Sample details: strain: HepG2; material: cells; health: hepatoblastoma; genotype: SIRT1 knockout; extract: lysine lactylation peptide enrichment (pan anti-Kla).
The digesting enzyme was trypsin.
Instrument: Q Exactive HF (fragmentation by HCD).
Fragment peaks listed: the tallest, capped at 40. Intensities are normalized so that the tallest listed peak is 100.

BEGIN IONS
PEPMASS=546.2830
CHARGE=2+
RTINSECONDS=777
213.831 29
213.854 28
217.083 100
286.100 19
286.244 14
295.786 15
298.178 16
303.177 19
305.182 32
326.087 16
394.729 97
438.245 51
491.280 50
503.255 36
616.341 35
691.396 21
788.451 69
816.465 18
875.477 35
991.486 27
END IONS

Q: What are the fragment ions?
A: y3 +ASK at 305.182, y5 +SV at 491.280, y6 +K[Lactyl] at 691.396, y7 +P at 788.451, y7 2+ at 394.729, y8 +S at 875.477, y8 2+ at 438.245, b2 +TD at 217.083, b3-H2O at 286.100, int(PK[Lactyl]) at 298.178

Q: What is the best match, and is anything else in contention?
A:
1. TDSPK[Lactyl]SVASK, fairly high